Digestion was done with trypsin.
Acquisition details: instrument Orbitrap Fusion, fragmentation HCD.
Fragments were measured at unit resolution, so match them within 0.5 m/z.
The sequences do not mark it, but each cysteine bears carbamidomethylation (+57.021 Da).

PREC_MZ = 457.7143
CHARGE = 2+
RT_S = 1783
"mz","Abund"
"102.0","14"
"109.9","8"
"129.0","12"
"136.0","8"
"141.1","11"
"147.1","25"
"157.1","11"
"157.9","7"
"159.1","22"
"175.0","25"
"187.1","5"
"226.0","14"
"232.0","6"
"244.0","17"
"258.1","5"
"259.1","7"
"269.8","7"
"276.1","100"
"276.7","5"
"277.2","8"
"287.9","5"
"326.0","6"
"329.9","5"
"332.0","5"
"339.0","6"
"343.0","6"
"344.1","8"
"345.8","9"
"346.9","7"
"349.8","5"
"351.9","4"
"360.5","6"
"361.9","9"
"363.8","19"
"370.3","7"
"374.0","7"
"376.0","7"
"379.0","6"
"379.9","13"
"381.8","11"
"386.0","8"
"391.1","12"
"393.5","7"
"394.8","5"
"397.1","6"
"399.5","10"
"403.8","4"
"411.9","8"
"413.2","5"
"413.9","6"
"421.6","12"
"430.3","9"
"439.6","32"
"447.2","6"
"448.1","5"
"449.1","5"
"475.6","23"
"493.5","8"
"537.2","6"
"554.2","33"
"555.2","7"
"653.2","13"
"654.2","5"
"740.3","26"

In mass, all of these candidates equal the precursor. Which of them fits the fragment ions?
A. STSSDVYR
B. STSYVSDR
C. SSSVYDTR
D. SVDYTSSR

C, i.e. SSSVYDTR. Matched b and y fragment ions: 6 for A, 6 for B, 9 for C and 6 for D.

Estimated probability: 99%
Fragment annotation: imm Y 136.0, a2+ 147.1, y1-H2O+ or b2-H2O+ 157.1, b2+ or y1+ 175.0, b3-H2O+ 244.0, y2-H2O+ 258.1, y2-NH3+ 259.1, y2+ 276.1, y3+ 391.1, y4-NH3+ 537.2, y4+ 554.2, y4+ M+1 555.2, y5+ 653.2, y5+ M+1 654.2, y6+ or b7+ 740.3